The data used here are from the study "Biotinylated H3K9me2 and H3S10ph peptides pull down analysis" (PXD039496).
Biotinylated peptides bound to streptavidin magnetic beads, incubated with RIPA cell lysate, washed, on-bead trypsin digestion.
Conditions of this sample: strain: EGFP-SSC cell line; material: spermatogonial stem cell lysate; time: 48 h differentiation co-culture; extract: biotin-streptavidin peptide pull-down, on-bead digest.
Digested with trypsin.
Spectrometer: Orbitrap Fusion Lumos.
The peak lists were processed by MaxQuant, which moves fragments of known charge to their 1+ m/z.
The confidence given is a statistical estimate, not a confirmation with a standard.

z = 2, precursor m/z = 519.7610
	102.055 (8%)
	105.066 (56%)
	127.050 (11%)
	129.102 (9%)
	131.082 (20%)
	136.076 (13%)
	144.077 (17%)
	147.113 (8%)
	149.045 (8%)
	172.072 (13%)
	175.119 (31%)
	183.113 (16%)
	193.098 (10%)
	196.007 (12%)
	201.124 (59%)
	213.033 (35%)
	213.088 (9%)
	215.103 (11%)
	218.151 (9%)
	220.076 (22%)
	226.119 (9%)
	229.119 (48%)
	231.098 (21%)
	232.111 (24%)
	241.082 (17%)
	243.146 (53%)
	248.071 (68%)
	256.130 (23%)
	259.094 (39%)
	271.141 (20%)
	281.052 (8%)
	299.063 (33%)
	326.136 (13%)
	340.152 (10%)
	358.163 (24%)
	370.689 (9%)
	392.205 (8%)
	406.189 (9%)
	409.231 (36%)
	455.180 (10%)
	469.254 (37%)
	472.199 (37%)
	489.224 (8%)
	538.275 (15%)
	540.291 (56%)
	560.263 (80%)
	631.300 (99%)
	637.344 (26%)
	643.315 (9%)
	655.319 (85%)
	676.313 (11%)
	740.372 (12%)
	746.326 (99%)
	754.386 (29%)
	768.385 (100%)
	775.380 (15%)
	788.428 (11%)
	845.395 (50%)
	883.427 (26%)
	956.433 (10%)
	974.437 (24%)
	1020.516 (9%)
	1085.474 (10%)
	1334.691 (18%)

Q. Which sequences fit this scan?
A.
1) [+57.0215]-NVMVEPHR | highly likely

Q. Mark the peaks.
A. 102.055 = imm(E) | 144.077 = a1 | 172.072 = b1 | 175.119 = y1 | 243.146 = a2 | 271.141 = b2 | 392.205 = y3-NH3 | 409.231 = y3 | 538.275 = y4 | 637.344 = y5 | 768.385 = y6

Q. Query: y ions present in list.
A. y1, y3, y4, y5 and y6.